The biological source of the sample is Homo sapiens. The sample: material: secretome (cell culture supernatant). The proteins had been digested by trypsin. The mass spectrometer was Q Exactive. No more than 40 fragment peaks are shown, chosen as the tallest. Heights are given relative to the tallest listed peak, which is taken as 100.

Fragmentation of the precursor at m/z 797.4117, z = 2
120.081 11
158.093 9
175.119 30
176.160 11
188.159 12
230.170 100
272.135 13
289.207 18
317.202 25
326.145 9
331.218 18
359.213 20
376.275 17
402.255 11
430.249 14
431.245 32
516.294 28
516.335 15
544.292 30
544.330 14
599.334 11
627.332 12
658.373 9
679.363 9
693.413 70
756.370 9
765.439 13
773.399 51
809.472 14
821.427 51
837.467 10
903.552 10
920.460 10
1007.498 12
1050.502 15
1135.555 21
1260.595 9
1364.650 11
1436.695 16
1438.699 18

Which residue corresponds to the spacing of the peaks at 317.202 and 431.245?
The two peaks differ by 114.043; this matches asparagine (N), residue mass 114.043.

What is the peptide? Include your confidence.
(tmt)-SNINDFSAGVANR, 0.99

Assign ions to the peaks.
m/z 120.081: immonium F
m/z 158.093: y1-NH3
m/z 175.119: y1
m/z 230.170: cleaved tag
m/z 272.135: y2-NH3
m/z 289.207: a1
m/z 317.202: b1
m/z 431.245: b2
m/z 516.294: y5
m/z 516.335: a3
m/z 544.330: b3
m/z 658.373: b4
m/z 756.370: b5-NH3
m/z 773.399: b5
m/z 821.427: y8
m/z 920.460: b6
m/z 1007.498: b7
m/z 1050.502: y10
m/z 1135.555: b9
m/z 1260.595: y12-NH3

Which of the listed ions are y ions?
y1, y5, y8 and y10.

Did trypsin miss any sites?
Missed cleavages: none.